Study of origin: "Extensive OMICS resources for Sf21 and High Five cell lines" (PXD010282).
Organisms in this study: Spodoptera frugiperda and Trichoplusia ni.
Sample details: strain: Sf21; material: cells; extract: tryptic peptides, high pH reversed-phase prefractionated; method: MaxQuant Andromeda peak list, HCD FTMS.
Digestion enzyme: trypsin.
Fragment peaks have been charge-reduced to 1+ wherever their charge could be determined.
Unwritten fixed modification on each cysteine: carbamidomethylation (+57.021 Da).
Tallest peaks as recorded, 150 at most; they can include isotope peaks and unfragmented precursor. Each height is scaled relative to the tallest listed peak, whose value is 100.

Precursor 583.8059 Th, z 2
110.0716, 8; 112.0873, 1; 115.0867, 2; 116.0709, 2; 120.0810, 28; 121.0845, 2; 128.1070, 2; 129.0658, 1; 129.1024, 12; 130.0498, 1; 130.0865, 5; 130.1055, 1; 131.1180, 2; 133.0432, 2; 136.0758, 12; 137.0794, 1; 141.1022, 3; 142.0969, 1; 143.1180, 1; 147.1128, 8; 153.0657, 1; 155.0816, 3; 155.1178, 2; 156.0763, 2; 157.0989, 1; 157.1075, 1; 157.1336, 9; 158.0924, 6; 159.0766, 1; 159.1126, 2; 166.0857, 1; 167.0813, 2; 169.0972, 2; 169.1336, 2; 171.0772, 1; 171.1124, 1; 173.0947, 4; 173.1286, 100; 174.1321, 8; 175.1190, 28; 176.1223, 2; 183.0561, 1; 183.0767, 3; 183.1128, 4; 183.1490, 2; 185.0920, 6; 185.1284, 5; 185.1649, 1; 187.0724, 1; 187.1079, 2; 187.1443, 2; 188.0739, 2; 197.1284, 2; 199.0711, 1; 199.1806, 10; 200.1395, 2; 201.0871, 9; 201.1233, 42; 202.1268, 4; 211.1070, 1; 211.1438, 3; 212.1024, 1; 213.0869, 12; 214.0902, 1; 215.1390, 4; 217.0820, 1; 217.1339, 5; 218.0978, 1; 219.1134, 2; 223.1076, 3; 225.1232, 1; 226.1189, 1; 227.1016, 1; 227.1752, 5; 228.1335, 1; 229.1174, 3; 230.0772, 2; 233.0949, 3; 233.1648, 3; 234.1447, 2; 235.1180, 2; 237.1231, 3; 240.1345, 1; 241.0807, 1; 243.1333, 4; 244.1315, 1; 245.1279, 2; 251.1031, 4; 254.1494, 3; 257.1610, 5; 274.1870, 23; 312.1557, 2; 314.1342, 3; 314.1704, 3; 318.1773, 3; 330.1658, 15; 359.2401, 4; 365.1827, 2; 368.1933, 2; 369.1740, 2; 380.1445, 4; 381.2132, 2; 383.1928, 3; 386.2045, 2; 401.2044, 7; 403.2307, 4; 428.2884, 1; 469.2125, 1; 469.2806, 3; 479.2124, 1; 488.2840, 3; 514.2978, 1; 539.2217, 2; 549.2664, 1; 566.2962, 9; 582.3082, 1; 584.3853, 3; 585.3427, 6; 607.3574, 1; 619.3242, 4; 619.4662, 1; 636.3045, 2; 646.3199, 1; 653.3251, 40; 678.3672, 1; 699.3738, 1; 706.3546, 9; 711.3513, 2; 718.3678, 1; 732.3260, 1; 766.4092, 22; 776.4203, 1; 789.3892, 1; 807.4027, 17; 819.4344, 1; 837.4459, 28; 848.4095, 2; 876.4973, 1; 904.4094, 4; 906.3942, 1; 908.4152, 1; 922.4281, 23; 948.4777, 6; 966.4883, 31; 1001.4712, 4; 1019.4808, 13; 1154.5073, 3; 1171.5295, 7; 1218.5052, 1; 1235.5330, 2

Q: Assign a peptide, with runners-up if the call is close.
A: SLEAISYEVR (confidence 0.99)

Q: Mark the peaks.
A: imm. R-NH3 = 112.09 | imm. Y = 136.08 | imm. Y isotope = 137.08 | y1-H2O = 157.11 | AI-CO internal = 157.13 | y1-NH3 = 158.09 | a2 = 173.13 | a2 isotope = 174.13 | y1 = 175.12 | y1 isotope = 176.12 | EA-H2O internal = 183.08 | b2-H2O = 183.11 | AI internal = 185.13 | EA internal = 201.09 | b2 = 201.12 | b2 isotope = 202.13 | EV-H2O internal = 211.11 | LE-CO internal = 215.14 | SY-CO internal = 223.11 | LE-H2O internal = 225.12 | EV internal = 229.12 | LE internal = 243.13 | SY internal = 251.10 | y2-NH3 = 257.16 | y2 = 274.19 | b3-H2O = 312.16 | LEA internal = 314.17 | b3 = 330.17 | SYE internal = 380.14 | b4-H2O = 383.19 | y3-NH3 = 386.20 | b4 = 401.20 | y3 = 403.23 | SYEV internal = 479.21 | y4-NH3 = 549.27 | y4 = 566.30 | y5-NH3 = 636.30 | y5 = 653.33 | y6 = 766.41 | y7-H2O = 819.43 | y7 = 837.45 | y8-H2O = 948.48 | y8 = 966.49

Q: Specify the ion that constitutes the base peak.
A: m/z 173.1286 corresponds to a2, i.e. the first 2 residues (SL), charge 1+, minus CO.